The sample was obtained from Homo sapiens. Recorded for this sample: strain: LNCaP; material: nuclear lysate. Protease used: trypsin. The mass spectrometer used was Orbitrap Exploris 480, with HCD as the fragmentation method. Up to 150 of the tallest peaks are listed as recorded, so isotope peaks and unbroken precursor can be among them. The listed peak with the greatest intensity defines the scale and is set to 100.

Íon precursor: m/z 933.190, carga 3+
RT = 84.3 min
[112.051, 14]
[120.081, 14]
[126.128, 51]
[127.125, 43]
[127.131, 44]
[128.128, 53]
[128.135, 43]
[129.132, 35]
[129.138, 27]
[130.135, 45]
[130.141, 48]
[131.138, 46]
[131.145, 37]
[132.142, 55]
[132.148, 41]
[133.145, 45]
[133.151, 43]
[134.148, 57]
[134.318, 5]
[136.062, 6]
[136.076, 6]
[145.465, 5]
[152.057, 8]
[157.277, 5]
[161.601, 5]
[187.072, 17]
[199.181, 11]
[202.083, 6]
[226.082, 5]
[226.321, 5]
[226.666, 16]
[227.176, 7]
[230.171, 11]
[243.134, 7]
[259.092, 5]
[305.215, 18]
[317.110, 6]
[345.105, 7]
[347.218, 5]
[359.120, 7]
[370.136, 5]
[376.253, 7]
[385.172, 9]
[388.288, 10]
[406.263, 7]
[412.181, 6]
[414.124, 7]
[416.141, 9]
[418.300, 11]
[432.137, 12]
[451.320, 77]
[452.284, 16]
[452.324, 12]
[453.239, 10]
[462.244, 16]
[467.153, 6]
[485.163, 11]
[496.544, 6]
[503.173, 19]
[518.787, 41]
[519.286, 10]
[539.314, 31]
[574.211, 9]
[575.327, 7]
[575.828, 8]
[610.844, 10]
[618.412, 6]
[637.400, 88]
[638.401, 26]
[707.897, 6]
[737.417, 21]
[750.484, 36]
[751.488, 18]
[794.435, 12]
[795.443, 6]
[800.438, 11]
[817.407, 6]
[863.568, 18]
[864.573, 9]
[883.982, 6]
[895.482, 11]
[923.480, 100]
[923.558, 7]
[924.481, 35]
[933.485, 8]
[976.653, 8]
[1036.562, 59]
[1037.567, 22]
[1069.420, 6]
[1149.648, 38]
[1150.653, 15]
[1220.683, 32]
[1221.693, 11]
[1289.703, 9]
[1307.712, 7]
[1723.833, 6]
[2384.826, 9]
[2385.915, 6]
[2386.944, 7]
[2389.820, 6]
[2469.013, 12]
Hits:
1. [+304.2071]-FSPTGEILASGGDDAVILLWK[+304.2071] (0.99)
PTMs: a TMTpro tag on the N-terminus and a TMTpro tag on K21
Chemical formula: C117[13C]14H207N25[15N]4O37
Monoisotopic mass: 2796.5559 Da
Explained intensity: 78%
Cleavages seen: 14 of 20
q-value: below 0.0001
From protein: Chromatin assembly factor 1 subunit B (CHAF1B, Q13112)
Position in protein: 74-94
Precursor neutral mass: 2796.548 Da
Residues whose order the peaks leave open: P3-T4, G11-V16
Identified fragments: 923.48 b6, 637.40 y2, 451.32 y1, 1036.56 b7, 134.15 reporter, 132.14 reporter, 128.13 reporter, 126.13 reporter, 130.14 reporter, 131.14 reporter, 130.14 reporter, 133.15 reporter, 127.13 reporter, 128.14 reporter, 127.13 reporter, 133.15 reporter, 132.15 reporter, 1149.65 b8, 131.15 reporter, 750.48 y3, 129.13 reporter, 924.48 b6 13C, 1220.68 b9, 539.31 b2, 129.14 reporter, 638.40 y2 13C, 1037.57 b7 13C, 737.42 b4, 305.22 intact tag, 751.49 y3 13C, 863.57 y4, 187.07 int. GE, 452.28 b1, 1150.65 b8 13C, 120.08 imm F, 452.32 y1 13C, 794.44 b5, 199.18 int. IL-CO, 1221.69 b9 13C, 895.48 a6, 1289.70 b10-H2O, 385.17 int. PTGE, 864.57 y4 13C, 976.65 y5, 1307.71 b10, 243.13 int. EI, 227.18 int. IL, 345.11 int. GGDD, 359.12 int. GDDA, 202.08 int. SGG, 795.44 b5 13C, 317.11 int. SGGD